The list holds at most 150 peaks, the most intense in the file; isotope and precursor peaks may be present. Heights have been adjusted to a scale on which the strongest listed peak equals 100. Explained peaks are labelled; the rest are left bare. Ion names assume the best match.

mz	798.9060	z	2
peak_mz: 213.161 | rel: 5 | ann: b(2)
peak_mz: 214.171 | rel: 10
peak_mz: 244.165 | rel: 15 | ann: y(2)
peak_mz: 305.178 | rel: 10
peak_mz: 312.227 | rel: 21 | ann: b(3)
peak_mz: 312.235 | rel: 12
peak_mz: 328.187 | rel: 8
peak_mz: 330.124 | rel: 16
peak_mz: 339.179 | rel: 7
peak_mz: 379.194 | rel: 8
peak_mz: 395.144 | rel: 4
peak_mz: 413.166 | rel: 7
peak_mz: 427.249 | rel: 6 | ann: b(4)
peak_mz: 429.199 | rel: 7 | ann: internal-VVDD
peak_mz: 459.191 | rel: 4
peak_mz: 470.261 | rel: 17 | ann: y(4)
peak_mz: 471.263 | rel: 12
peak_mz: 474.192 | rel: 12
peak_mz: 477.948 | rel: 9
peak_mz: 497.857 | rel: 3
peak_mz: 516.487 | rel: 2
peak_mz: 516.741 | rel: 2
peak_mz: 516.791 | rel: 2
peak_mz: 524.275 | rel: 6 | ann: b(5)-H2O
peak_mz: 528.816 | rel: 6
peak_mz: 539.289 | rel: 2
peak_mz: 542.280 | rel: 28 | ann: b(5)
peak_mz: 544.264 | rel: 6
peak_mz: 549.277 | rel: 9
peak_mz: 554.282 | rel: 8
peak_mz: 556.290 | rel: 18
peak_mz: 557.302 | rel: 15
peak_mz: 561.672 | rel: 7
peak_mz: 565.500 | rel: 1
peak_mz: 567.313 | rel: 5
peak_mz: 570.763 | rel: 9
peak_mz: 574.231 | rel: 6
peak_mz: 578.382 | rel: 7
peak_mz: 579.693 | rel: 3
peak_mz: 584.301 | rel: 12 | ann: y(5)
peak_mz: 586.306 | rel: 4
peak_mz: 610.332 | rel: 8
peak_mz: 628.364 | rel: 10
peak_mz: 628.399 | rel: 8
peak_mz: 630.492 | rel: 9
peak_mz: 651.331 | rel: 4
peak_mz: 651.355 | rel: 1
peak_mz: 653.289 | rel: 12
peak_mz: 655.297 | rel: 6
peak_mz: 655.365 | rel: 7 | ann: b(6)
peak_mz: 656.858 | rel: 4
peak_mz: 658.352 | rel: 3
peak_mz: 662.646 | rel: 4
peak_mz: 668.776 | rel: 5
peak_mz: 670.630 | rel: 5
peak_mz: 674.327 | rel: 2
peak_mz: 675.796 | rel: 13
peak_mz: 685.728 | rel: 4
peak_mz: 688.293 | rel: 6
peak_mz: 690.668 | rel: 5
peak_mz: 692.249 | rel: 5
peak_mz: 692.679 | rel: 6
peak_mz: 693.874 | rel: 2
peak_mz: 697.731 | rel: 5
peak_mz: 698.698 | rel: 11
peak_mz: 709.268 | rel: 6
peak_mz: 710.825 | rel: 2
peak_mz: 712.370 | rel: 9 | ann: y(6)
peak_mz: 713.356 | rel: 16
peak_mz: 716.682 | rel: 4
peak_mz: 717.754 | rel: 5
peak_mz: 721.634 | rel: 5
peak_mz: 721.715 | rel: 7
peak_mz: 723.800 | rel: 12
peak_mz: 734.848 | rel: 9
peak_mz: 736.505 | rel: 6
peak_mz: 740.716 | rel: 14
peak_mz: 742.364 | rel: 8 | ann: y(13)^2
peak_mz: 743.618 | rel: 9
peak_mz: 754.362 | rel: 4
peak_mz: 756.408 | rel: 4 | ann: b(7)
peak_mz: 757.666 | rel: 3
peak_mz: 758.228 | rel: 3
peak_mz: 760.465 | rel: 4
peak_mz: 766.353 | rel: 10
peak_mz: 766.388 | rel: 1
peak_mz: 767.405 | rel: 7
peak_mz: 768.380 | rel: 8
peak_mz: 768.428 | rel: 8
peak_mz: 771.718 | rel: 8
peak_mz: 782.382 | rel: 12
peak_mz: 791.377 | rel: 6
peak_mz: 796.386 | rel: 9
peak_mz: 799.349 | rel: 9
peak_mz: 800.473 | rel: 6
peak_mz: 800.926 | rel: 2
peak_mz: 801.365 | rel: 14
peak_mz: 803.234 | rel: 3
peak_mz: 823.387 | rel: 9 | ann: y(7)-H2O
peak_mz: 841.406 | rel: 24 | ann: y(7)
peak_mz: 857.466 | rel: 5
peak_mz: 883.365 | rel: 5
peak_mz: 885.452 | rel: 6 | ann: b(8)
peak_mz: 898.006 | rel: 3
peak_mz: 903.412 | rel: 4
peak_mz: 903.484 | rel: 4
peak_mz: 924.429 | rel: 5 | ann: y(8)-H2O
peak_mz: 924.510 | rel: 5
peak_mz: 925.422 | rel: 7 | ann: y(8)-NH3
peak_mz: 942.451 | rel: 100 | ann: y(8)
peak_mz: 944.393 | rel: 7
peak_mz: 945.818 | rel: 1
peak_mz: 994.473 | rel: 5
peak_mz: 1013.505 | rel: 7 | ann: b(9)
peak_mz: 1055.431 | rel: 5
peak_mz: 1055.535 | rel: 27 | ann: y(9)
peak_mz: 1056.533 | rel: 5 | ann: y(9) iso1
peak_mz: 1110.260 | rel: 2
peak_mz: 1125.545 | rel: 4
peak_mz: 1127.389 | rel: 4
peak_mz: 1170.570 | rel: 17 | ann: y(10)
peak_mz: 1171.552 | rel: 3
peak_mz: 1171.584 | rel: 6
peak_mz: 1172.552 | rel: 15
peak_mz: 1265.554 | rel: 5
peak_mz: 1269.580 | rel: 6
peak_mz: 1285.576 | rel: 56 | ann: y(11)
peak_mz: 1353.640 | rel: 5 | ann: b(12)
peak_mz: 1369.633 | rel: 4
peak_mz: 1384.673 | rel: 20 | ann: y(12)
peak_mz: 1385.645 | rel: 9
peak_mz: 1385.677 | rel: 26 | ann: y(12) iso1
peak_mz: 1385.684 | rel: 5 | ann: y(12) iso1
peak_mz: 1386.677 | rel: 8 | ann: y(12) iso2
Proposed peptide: IVVDDITEQNPEPK (confidence 0.99)
PTMs: none
Chemical formula: C69H113N17O26
Matched intensity: 41%
Cleavages seen: 11 of 13
Source protein: LAS1 like ribosome biosis factor (LAS1L, A0AAA9SQQ3)
Neutral mass: 1595.797 Da
Order not shown by the fragments: P11-E12, P13-K14

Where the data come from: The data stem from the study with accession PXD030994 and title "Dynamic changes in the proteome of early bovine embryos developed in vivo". In terms of species, the sample is from Bos taurus. Recorded for this sample: strain: Holstein (donor dams); material: pooled embryos; setting: developed in vivo; time: blastocyst. The digest was prepared with trypsin. MS instrument: timsTOF Pro.